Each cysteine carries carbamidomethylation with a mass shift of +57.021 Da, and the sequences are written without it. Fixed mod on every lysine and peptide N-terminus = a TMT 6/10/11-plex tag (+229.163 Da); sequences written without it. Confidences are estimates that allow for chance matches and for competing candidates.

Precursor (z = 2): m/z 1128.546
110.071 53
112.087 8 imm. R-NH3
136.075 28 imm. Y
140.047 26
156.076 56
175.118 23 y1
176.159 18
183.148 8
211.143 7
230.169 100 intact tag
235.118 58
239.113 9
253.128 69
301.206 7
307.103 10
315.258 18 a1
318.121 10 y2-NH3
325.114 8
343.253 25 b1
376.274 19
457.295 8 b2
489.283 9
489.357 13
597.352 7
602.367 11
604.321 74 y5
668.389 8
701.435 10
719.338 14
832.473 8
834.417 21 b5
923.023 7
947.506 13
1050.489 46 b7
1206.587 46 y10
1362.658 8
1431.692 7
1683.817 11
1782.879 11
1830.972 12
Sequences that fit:
- INFDDTDPNYLN[Deamidated]GLVCR, probability 90%
Intensity explained: 45%
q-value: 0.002
Source protein: VWFA domain-containing protein (NEMVEDRAFT_v1g242423, A7S2L7)
Location: 90-106
Order taken from the database: F3-D5, T6-D7, P8-N12, G13-C16

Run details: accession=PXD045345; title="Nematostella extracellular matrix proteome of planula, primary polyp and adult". The sample comes from Nematostella vectensis. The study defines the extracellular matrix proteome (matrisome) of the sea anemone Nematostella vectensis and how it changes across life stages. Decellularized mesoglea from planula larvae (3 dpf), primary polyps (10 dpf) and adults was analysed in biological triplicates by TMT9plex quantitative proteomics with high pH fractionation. Conditions of this sample: material: decellularized mesoglea (extracellular matrix). Protein cleavage by trypsin. The mass spectrometer used for acquisition was Q Exactive.